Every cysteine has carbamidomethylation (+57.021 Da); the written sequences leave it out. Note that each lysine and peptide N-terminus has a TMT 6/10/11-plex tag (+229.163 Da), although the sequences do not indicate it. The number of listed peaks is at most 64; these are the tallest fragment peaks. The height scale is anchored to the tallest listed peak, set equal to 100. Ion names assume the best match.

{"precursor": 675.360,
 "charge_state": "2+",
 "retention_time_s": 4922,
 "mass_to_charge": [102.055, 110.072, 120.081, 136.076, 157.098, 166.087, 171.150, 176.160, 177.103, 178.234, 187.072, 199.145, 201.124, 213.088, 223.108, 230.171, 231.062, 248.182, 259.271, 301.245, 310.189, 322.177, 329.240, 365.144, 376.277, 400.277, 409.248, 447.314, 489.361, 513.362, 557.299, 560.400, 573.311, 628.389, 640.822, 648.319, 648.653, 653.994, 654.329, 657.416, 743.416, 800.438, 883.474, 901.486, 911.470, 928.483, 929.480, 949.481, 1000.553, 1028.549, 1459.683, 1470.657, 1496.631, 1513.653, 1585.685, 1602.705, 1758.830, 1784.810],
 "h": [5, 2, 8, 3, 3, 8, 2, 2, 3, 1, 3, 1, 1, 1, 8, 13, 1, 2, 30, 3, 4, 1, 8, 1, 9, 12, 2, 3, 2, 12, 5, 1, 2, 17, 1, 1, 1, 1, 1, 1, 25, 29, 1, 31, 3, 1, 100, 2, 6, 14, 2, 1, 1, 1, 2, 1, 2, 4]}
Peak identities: 102.055 (Imm-E); 120.081 (Imm-F); 157.098 (internal-VG); 166.087 (y1); 171.150 (internal-VV-CO); 187.072 (internal-GE); 199.145 (internal-VV); 223.108 (y2); 230.171 (tag ion); 231.062 (internal-DD); 301.245 (a1); 322.177 (y3); 329.240 (b1); 400.277 (b2); 513.362 (b3); 628.389 (b4); 743.416 (b5); 800.438 (b6); 901.486 (a7); 911.470 (b7-H2O); 929.480 (b7); 1000.553 (a8); 1028.549 (b8)
Possible peptides:
1) VALDDGEVVGF (99%)
PTMs: only the fixed ones
Formula: C58[13C]4H97N12[15N]O20
Monoisotopic mass: 1348.7077 Da
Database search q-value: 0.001
From protein: Sporulation protein YpeB (ypeB, P38490)
Location: 349-359
Species: Bacillus subtilis
Measured neutral mass: 1348.705 Da
Peptide ends: one end was not made by the enzyme
Order not fixed by the main ion series: none

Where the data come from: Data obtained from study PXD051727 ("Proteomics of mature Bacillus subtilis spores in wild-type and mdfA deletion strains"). Sample source (organism): Bacillus subtilis PY79. Sample details: strain: PY79; material: mature spores; extract: high pH reversed-phase peptide fraction; fraction: 1. Proteolysis was carried out with trypsin. MS/MS acquired on Orbitrap Fusion.